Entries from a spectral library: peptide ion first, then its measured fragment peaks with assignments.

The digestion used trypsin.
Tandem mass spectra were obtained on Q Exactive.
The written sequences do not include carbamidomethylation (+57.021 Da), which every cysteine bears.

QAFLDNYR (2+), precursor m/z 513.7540
86.097	1000 "immonium L/I"
87.051	146
89.061	140
103.041	128
120.081	864 "immonium F"
129.101	423
131.072	81
133.085	81
136.076	180 "immonium Y"
143.118	83
143.156	381
154.097	419
155.080	261
157.134	192
158.092	137 "y1-NH3"
165.112	123
167.110	375
172.109	204 "a2"
175.119	347 "y1"
182.093	385 "b2-H2O"
185.128	91
200.104	120 "b2"
201.124	82
201.134	134
219.128	67
229.154	339
233.165	140
253.165	67
259.155	69
293.205	129
329.161	123 "b3-H2O"
338.182	81 "y2"
452.225	468 "y3"
567.252	520 "y4"
657.404	185
680.336	334 "y5"
728.441	102
827.404	362 "y6"
842.482	104
1008.490	338
How sure: very strong

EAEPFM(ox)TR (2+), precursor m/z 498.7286
70.066	723 "immonium P"
75.045	287
84.060	642
86.097	534
102.055	555 "a1"
120.081	535 "immonium F"
129.055	170
129.102	363
131.071	386
136.075	553
143.156	456
147.111	131
149.081	255
155.082	484
171.113	135
173.092	313 "a2"
175.119	405 "y1"
183.077	322 "b2-H2O"
185.165	119
187.109	145
201.087	202 "b2"
205.107	120
217.134	127
219.133	112
223.116	128
225.117	123
229.082	126
249.160	207
276.167	180 "y2"
297.172	149
423.202	152 "y3"
500.343	961
506.272	160 "y4-CH4SO"
570.271	269 "y4"
597.317	236
603.323	149
603.325	643 "y5-CH4SO"
630.368	211
655.389	139
667.323	1000 "y5"
How sure: very strong